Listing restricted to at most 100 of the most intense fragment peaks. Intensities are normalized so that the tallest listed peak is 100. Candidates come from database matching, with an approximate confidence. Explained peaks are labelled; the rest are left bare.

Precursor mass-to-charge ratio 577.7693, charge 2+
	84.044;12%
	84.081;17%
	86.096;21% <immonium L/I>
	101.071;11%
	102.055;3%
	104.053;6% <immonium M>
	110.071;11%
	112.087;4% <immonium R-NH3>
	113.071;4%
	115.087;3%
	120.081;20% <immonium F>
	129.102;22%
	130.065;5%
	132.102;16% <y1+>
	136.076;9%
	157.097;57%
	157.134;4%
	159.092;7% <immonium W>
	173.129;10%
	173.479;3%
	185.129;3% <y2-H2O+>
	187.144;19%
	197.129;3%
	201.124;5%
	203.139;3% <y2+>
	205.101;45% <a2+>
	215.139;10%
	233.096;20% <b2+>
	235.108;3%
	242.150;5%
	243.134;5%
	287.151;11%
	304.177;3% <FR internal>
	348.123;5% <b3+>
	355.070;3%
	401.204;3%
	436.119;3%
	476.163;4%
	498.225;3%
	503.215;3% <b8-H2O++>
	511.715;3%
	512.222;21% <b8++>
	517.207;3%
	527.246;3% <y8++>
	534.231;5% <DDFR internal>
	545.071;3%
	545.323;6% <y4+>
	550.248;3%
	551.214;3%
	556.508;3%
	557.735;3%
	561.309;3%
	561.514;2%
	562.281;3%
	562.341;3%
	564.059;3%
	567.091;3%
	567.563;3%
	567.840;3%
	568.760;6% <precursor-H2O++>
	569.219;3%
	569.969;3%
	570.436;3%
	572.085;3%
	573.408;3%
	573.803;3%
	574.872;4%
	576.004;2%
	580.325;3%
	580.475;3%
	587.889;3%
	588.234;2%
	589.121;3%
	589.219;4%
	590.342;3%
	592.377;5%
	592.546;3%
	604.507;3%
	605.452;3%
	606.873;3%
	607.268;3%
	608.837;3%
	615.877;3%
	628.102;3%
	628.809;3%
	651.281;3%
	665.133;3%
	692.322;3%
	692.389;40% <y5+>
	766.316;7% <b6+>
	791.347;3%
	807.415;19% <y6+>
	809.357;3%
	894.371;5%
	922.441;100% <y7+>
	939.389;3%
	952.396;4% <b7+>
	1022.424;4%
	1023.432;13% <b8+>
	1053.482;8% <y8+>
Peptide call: TMDDFRWAL [very strong, 99%]
Calculated mass: 1153.5226 Da | Backbone bonds with an ion: 8 of 8
Probably mixed in: TLADFCDQQL (2+), giving b2+ 215.139, b4+ 401.204, b6+ 651.281, b8+ 894.371, y8+ 939.389, b9+ 1022.424

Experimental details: This sample is of Homo sapiens origin. Sample details: run type: fraction series; strain: SK-N-MC expressing HLA-A*02:01; material: cells; health: Ewing sarcoma; treatment: interferon gamma; dose: 100 IU/mL; time: 24 h; extract: HLA class I peptides (bb7.2 immunoprecipitation); fraction: 3. Prep note: protease digestion skipped. Instrument: Orbitrap Fusion; fragmentation: HCD.